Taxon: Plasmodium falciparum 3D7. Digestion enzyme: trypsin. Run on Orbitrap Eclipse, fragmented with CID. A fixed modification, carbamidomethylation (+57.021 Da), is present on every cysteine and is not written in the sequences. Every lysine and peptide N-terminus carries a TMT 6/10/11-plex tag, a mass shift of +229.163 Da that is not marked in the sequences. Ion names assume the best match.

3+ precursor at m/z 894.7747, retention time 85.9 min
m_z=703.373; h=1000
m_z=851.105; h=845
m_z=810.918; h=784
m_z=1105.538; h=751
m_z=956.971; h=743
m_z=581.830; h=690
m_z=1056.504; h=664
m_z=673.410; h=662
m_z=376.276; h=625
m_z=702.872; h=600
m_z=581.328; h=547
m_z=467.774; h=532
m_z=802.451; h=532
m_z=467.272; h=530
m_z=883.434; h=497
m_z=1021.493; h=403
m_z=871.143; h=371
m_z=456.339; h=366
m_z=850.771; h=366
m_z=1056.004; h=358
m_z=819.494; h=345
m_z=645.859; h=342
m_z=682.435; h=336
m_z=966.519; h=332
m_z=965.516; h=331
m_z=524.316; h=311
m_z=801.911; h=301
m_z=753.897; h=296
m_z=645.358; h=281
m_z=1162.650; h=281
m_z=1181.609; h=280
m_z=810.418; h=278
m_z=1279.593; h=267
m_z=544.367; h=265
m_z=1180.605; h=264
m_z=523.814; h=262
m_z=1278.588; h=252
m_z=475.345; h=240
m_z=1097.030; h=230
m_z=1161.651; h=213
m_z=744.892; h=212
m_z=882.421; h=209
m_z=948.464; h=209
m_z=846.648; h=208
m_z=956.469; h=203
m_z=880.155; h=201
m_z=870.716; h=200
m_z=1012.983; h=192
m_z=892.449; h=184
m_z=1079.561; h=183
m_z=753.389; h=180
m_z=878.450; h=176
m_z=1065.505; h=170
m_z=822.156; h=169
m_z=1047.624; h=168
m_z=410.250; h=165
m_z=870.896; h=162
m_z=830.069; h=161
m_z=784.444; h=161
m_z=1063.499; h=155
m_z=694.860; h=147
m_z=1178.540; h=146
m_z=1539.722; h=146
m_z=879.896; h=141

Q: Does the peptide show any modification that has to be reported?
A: Yes, modified as follows: phosphorylation on S16.

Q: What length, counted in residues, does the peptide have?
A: Number of residues: 18.

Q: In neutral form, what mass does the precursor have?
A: 2681.302 Da, where the mass equals 3 times (m/z − 1.00728).

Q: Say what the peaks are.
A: 376.276 y1 | 410.250 b5^2 | 456.339 b2 | 467.272 b6^2 | 467.774 b6^2 iso1 | 475.345 y2 | 523.814 b7^2 | 524.316 b7^2 iso1 | 544.367 y3-98 | 581.328 b8^2 | 581.830 b8^2 iso1 | 645.358 b9^2 | 645.859 b9^2 iso1 | 673.410 y4-98 | 682.435 b4 | 702.872 b10^2 | 703.373 b10^2 iso1 | 753.389 b11^2 | 753.897 b11^2 iso1 | 802.451 y5-98 | 810.418 b12^2 | 819.494 b5 | 882.421 y5-18 | 883.434 b13-17^2 | 956.469 b14^2 | 965.516 y6-98 | 966.519 y6-98 iso1 | 1063.499 y6 | 1079.561 y7-98 | 1161.651 b8 | 1162.650 b8 iso1 | 1180.605 y8-98 | 1181.609 y8-98 iso1 | 1278.588 y8 | 1279.593 y8 iso1

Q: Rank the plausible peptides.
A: ILPEHNIDQDTNYEES(+79.97)VK
Confidence: 99%

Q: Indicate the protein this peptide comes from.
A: Triose or hexose phosphate/phosphate translocator, putative (PF3D7_1218400, Q8I5M4), residues 119 to 136.